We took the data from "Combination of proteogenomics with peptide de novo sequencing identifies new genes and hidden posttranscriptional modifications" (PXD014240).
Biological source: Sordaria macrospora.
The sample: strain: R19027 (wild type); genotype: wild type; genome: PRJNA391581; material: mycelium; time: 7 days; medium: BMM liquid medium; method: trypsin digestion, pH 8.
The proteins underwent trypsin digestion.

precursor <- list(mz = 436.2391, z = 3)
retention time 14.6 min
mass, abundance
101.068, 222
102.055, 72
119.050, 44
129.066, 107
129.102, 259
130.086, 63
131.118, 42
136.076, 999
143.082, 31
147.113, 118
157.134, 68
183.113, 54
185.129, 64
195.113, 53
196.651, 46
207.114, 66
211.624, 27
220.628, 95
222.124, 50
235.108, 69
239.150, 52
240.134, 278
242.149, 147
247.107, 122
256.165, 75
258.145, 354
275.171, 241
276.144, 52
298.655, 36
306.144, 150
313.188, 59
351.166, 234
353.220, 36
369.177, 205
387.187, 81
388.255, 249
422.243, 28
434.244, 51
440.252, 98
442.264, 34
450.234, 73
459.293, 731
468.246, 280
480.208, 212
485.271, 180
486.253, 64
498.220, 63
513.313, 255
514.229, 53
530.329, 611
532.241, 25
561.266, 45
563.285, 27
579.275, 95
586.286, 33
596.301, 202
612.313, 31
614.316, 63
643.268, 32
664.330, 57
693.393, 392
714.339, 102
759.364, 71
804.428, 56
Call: EKEVQYAALQK
P(correct): 0.99
Modified residues: none
Elemental formula: C58H95N15O19
Calculated mass: 1305.6929 Da
Precursor error: +2.0 ppm
Share of listed intensity explained: 72%
Backbone bonds with an ion: 9 of 10
Protein: Protein BZZ1 (SMACR_03228, A0A8S8ZU97)
Position in protein: 145-155
Taxon: Sordaria macrospora
Residues the ladder does not order: E1-K2
Fragment assignments:
102.06	a1
129.10	y1-H2O
130.09	y1-NH3
136.08	Imm-Y
143.08	internal AA
147.11	y1
157.13	internal AL-CO
185.13	internal AL
207.11	internal YA-CO
235.11	internal YA
240.13	b2-H2O
242.15	internal LQ
256.17	internal AAL
258.15	b2
275.17	y2
298.66	b5-H2O^2
306.14	internal YAA
313.19	internal ALQ
369.18	b3-H2O
387.19	b3
388.26	y3
442.26	y4-NH3
459.29	y4
468.25	b4-H2O
485.27	internal KEVQ
486.25	b4
530.33	y5
596.30	b5-H2O
614.32	b5
693.39	y6
759.36	b6-H2O
804.43	y7-NH3